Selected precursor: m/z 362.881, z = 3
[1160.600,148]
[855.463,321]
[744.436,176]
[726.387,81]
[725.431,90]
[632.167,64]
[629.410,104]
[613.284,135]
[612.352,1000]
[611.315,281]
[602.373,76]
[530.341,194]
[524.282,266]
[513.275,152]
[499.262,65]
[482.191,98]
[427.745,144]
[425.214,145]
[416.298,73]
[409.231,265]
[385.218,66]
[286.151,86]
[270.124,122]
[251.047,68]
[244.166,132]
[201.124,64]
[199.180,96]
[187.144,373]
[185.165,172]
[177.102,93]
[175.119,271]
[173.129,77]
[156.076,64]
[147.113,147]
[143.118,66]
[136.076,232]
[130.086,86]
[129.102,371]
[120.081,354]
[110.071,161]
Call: TLQDVNLRK
Assignment confidence: high, 99%
Competing matches: none found
Modified residues: none; Formula: C46H83N15O15; Monoisotopic mass: 1085.6193 Da; Matched intensity: 29%; Bond coverage: 5 of 8; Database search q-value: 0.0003; Precursor neutral mass: 1085.621 Da
Fragment matches:
- 129.102: y1-H2O
- 130.086: y1-NH3
- 147.113: y1
- 187.144: a2
- 416.298: y3
- 427.745: y7-H2O²⁺
- 530.341: y4
- 629.410: y5
- 744.436: y6
- 855.463: y7-NH3

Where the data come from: Peptides were produced with trypsin as the protease. The instrument was Orbitrap Exploris 480.